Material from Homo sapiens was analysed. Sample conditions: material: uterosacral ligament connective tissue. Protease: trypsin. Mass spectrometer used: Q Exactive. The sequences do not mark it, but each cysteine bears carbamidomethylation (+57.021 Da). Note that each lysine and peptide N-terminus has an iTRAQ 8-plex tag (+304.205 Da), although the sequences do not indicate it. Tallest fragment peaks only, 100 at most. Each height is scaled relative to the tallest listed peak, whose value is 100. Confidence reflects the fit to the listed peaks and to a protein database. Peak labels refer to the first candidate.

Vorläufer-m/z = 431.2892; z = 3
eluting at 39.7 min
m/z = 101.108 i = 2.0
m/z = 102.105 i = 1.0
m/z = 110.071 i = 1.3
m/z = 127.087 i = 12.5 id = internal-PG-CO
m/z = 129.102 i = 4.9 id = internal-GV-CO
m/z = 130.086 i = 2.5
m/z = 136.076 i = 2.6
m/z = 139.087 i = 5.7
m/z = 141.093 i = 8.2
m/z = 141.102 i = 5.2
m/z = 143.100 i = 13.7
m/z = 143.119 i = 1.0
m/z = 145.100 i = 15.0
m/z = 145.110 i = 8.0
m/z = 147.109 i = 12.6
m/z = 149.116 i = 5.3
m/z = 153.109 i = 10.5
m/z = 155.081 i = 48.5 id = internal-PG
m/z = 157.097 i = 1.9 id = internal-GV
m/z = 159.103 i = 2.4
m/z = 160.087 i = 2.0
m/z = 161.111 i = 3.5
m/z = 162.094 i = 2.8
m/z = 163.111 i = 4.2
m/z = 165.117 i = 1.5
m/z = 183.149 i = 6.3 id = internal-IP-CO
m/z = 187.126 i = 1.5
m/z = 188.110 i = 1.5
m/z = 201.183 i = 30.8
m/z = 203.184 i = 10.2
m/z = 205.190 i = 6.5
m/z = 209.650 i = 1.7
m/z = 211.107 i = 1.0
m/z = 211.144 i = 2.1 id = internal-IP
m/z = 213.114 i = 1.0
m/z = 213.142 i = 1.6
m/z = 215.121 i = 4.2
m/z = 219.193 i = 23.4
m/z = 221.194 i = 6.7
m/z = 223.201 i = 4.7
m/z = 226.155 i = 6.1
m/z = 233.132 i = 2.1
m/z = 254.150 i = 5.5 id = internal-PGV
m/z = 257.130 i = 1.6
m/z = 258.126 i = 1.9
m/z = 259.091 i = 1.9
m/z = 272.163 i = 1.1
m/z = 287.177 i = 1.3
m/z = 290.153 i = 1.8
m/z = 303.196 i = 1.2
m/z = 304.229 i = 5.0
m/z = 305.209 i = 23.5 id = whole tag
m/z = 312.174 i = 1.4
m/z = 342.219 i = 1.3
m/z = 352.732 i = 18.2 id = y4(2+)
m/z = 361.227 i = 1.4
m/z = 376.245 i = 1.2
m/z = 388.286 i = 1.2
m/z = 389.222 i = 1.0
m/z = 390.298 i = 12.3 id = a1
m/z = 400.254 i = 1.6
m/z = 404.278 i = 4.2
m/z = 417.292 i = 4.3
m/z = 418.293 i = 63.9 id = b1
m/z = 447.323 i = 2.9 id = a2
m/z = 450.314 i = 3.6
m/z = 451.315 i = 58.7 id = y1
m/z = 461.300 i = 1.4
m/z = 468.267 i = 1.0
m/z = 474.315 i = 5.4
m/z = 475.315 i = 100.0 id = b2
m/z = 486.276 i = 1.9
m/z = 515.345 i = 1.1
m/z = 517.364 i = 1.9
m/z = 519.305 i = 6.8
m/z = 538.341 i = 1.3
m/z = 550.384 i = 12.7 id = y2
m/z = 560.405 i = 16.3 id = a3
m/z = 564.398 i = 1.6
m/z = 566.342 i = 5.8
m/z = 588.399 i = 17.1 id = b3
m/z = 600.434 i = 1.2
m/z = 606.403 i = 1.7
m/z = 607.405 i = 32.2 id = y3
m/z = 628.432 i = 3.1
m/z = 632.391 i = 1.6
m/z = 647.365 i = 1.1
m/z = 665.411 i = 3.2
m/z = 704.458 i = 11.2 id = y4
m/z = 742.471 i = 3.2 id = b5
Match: IGIPGVK, very high, 98%
Mass error: -2.1 ppm
Explained intensity: 61%
Backbone bonds with an ion: 6 of 6
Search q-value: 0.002
Measured neutral mass: 1290.846 Da